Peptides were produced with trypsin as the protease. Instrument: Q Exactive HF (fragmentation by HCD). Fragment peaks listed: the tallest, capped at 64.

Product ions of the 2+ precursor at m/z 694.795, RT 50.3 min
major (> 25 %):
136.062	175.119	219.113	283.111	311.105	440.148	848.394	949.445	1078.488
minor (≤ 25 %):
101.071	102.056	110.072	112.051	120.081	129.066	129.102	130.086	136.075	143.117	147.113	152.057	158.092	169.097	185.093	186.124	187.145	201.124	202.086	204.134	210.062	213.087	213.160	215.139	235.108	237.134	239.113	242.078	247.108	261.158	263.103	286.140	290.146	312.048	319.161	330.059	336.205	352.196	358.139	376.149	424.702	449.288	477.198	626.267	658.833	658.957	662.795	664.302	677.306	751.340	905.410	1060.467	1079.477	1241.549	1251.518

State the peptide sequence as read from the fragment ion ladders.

Precursor neutral mass is 1387.575 Da (m/z 694.795, charge state 2+).

Reading the y ions from the C-terminus, with water plus a proton (19.018) as the start:
y1 175.119: +156.101 = R
y2 290.146: +115.027 = D
y? 664.302: +374.156 = a gap, not read here
y? 751.340: +87.038 = S
y? 848.394: +97.054 = P
y? 949.445: +101.051 = T
y? 1078.488: +129.043 = E
y? 1241.549: +163.061 = Y
MH+ exceeds the last y ion by 147.03, corresponding to M(+15.99)

b series, N-terminal end first, starting from the mass of a proton (1.007):
b2 311.105: +310.098 = a mass that would fit M(+15.99) + Y
b3 440.148: +129.043 = E

These steps get as far as M[Oxidation]YETPS[gap 374.156]DR, leaving the gaps open.

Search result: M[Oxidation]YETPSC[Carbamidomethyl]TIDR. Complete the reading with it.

Gap 374.156 -> C[Carbamidomethyl]TI (374.162)
Peptide mass: 1387.575 Da (calculated).

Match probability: 0.99
Assignments: 175.119 is y1, 290.146 is y2, 664.302 is y5, 751.340 is y6, 848.394 is y7, 424.702 is y7^2, 949.445 is y8, 1078.488 is y9, 1241.549 is y10, 311.105 is b2, 440.148 is b3, 158.092 is y1-NH3, 1060.467 is y9-H2O, 247.108 is b2-CH4SO, 376.149 is b3-CH4SO, 477.198 is b4-CH4SO, 283.111 is a2, 662.795 is p-CH4SO^2, 185.093 is internal-PS, 187.145 is internal-TI-CO, 215.139 is internal-TI, 286.140 is internal-TPS, 102.056 is imm(E), 136.075 is imm(Y)